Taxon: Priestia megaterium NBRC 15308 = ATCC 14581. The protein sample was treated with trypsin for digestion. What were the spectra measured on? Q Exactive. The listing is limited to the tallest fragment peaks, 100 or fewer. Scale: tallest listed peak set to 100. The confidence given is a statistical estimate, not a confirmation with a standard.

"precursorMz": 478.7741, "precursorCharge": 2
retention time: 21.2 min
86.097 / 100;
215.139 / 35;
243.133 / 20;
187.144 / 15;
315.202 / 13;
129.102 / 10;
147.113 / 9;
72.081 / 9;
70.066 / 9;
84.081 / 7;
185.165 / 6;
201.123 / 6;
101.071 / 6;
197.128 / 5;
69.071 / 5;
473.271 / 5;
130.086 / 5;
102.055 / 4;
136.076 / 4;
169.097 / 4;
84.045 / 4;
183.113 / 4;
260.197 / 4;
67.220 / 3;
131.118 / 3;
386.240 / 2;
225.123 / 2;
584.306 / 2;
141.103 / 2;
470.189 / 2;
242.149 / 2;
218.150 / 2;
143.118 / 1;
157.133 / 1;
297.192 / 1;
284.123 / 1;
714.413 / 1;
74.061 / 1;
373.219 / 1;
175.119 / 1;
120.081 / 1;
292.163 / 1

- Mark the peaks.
  y1 (147.113), y2 (218.150), y3 (315.202), y4 (386.240), y5 (473.271), y7 (714.413), b2 (243.133), y1-H2O (129.102), y1-NH3 (130.086), y2-NH3 (201.123), y3-H2O (297.192), y6-NH3 (584.306), y6-H2O++ (292.163), b2-H2O (225.123), a2 (215.139), int. AP-CO (141.103), int. AP (169.097), int. LQ (242.149), imm P (70.066), imm E-H2O (84.045), imm K-NH3 (84.081), imm L/I (86.097), imm Q (101.071), imm E (102.055)

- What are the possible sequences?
  IELQSAPAK (very strong)

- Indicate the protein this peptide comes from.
  Formate dehydrogenase, alpha subunit (BG04_2031, A0A0B6AIB3), residues 74 to 82.

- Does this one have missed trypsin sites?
  No.

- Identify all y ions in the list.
  y1, y2, y3, y4, y5 and y7.

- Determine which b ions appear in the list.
  b2.